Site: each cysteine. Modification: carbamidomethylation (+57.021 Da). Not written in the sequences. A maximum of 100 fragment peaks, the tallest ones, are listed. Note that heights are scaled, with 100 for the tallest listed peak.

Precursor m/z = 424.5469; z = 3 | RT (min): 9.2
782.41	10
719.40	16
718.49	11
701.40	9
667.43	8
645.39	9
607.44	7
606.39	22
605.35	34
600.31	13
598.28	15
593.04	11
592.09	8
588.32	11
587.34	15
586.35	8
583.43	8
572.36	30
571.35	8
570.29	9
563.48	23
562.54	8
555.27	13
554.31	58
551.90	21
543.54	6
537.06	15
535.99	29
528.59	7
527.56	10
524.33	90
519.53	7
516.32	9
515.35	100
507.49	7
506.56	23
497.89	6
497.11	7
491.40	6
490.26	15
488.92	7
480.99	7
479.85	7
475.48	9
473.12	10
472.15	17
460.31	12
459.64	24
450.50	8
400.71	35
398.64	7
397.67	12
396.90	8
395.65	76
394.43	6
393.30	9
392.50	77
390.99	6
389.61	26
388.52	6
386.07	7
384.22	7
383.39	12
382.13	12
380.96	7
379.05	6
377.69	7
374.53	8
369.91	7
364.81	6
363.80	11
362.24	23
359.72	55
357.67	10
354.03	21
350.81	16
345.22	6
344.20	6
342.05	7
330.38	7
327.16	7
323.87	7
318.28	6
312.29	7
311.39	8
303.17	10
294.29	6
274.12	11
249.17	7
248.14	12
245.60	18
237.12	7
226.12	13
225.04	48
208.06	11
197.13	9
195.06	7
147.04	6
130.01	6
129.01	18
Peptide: SHEAELDKTNK
Confidence: high, 99%
PTMs: none
Elemental formula: C52H86N16O21
Calculated mass: 1270.6153 Da
Matched intensity: 35%
Bond coverage: 9 of 10
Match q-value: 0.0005
Observed mass: 1270.619 Da
Residues whose order the peaks leave open: A4-E5
Fragment assignments:
ion	m/z
y9++	524.33
y10+++	395.65
b5	554.31
y6++	359.72
b2	225.04
y5	605.35
b10++	563.48
y3	362.24
b9++	506.56
b3	354.03
y4	490.26
b5 isotope	555.27
y6	718.49
y10++	593.04
b7	782.41
y5++	303.17
a2	197.13
b6	667.43
y4 isotope	491.40
y1	147.04

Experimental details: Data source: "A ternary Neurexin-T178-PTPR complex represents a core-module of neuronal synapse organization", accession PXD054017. Species listed for the study: Mus musculus and Rattus norvegicus. Sample conditions: material: brain membrane fraction; treatment: affinity purification with anti-NRX1-3; method: Orbitrap Elite, CID top10. The digestion used trypsin. Fragmentation technique: CID. The fragment scans are low resolution (about ±0.5 m/z).